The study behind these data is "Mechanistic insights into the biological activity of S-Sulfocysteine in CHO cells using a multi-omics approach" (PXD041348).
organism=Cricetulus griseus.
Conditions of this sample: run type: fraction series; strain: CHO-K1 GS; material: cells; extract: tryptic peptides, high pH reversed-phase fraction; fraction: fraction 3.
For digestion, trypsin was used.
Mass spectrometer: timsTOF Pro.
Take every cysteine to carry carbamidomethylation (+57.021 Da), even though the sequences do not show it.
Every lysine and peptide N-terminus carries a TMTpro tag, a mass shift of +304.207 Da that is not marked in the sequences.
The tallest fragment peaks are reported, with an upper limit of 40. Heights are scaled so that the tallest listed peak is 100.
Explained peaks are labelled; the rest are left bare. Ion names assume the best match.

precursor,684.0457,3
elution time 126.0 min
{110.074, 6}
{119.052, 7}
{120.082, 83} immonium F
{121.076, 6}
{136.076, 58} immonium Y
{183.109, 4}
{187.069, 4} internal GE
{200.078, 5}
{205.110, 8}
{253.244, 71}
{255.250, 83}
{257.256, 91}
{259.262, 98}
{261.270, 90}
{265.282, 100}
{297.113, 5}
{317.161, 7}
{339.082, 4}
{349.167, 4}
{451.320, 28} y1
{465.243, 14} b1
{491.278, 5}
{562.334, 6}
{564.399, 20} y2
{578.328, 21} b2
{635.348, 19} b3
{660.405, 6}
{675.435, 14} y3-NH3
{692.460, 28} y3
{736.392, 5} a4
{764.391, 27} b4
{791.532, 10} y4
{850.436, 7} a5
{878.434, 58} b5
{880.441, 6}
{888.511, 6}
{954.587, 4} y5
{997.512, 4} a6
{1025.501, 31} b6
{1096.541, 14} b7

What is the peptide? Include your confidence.
CIGENFAYVQIK (prob. 99%)

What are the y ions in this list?
y1, y2, y3, y4 and y5.

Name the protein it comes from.
Lanosterol 14-alpha demethylase (LOC100762189, G3GXG4), residues 449 to 460 (shared; other genes: 1).